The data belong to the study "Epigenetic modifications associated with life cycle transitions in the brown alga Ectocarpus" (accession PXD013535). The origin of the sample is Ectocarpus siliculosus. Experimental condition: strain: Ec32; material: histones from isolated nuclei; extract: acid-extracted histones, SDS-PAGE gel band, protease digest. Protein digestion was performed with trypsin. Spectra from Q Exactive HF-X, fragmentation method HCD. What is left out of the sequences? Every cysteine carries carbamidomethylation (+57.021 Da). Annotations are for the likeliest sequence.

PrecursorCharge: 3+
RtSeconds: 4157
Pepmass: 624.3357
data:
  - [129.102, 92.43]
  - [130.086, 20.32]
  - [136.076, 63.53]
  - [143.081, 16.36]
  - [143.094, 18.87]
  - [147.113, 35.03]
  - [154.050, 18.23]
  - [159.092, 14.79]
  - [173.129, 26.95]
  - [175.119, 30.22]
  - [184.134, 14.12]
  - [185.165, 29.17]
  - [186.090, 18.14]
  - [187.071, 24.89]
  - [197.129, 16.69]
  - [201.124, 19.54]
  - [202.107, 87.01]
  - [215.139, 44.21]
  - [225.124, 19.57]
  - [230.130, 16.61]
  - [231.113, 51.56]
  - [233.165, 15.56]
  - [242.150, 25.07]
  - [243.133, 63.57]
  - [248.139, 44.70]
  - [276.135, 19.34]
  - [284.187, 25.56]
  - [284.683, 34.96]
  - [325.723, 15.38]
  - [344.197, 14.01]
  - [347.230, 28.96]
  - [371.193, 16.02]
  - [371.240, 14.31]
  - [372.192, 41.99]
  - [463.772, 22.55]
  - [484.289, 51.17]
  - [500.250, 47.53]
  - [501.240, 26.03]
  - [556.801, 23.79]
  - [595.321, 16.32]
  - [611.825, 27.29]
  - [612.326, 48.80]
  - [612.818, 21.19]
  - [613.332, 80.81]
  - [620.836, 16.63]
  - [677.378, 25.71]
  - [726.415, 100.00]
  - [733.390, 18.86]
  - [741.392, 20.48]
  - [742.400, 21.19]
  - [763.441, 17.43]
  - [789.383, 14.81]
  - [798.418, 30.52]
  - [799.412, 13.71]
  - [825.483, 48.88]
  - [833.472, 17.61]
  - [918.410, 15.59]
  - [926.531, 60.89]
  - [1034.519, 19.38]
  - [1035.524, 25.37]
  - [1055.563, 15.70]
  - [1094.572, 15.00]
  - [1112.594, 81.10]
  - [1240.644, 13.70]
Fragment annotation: 129.102 (y1-H2O+); 130.086 (y1-NH3+); 147.113 (y1+); 173.129 (internal TV-CO); 187.071 (internal GE); 201.124 (internal TV); 215.139 (internal LE-CO); 225.124 (internal LE-H2O); 242.150 (internal LQ); 243.133 (internal LE); 248.139 (a2+); 276.135 (b2+); 347.230 (y3+); 371.193 (internal ELQ); 372.192 (b3-NH3+); 463.772 (y8++); 484.289 (y4+); 500.250 (b4-H2O+); 501.240 (b4-NH3+); 556.801 (y10++); 595.321 (y5-H2O+); 611.825 (y11-H2O++); 613.332 (y5+); 620.836 (y11++); 677.378 (y12++); 726.415 (y6+); 733.390 (y13-NH3++); 741.392 (b6-H2O+); 798.418 (b7-H2O+); 825.483 (y7+); 926.531 (y8+); 1055.563 (y9+); 1112.594 (y10+); 1240.644 (y11+)
Hits:
- QFLELQGETVLEHSLK (confidence 99%)
Modified residues: none; Elemental formula: C84H135N21O27; Matched intensity: 63%; Protein: 2-C-methyl-D-erythritol 4-phosphate cytidylyltransferase, chloroplastic (CMS, D7G3Q7); Location: 79-94; Species: Ectocarpus siliculosus; Observed mass: 1869.985 Da; Residues the ladder does not order: Q1-F2, L3-E4, S14-L15